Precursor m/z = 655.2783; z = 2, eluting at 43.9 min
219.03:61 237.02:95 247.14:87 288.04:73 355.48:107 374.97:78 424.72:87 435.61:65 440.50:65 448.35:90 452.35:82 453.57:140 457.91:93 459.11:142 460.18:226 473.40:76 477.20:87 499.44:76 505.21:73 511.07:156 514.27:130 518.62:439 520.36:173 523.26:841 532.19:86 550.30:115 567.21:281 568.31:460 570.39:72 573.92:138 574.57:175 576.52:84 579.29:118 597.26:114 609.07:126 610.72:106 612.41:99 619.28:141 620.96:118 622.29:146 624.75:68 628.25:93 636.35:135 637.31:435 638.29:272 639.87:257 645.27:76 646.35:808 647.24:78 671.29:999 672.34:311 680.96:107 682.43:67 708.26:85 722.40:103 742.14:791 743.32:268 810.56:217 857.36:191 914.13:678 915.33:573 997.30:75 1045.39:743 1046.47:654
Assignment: YTMGDAPDYDR[Label:13C(6)]
How sure: 99%
Mods: a heavy SILAC label on R11
Elemental formula: C49[13C]6H78N14O21S
Error: +2.5 ppm
Explained intensity: 48%
Cleavages seen: 6 of 10
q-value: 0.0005
Observed mass: 1308.542 Da
Fragment ions: 459.11 [y3]; 671.29 [y5]; 742.14 [y6]; 857.36 [y7]; 914.13 [y8]; 457.91 [y8^2+]; 1045.39 [y9]; 523.26 [y9^2+]; 568.31 [b5]; 247.14 [b2-H2O]; 550.30 [b5-H2O]; 997.30 [b9-NH3]; 237.02 [a2]; 646.35 [prec-H2O^2+]; 672.34 [y5 isotope]; 743.32 [y6 isotope]

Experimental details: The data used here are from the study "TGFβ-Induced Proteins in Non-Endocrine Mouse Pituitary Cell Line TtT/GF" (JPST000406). The sample originates from Mus musculus. The proteins were cleaved with trypsin. The mass spectrometer used for acquisition was LTQ Orbitrap. MS2 resolution: low (0.5 m/z tolerance).